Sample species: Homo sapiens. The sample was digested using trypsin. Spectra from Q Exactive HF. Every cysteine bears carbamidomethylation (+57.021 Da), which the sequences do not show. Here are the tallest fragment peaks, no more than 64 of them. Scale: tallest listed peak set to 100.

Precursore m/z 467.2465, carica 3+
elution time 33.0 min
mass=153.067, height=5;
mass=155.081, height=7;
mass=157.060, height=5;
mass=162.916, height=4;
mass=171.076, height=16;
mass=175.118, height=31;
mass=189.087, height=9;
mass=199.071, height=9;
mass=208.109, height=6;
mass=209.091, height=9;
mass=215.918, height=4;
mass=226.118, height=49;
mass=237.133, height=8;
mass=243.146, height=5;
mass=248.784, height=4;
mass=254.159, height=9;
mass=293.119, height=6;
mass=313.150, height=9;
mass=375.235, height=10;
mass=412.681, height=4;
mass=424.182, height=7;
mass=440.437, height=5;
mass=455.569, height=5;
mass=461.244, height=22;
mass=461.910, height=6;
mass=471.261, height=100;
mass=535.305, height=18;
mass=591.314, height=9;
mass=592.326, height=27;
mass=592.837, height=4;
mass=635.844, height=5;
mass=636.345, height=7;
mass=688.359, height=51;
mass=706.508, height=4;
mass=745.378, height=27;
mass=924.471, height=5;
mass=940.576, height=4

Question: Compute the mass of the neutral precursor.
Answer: By the relation M = (m/z − 1.00728) × 3, M is 1398.718 Da.

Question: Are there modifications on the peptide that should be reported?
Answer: No.

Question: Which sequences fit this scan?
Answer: ESNKPRPSELSR
Probability: 99%

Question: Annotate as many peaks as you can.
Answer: 175.12 -> y1, 189.09 -> a2, 199.07 -> b2-H2O, 243.15 -> int NK, 254.16 -> int PR, 375.24 -> y3, 461.24 -> parent-H2O^3+, 471.26 -> y8^2+, 535.31 -> y9^2+, 591.31 -> y5, 592.33 -> y10^2+, 635.84 -> y11^2+, 636.35 -> y11^2+ 13C, 688.36 -> y6

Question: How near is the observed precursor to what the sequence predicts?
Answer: The calculated m/z comes out at 467.2478, for an error of -2.8 ppm.

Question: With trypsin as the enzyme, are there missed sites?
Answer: The peptide contains none.

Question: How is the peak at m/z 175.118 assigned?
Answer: The identity of the m/z 175.118 peak is y1: the last residue (R), charge 1+.

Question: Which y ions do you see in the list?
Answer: y1, y3, y5, y6, y8, y9, y10 and y11.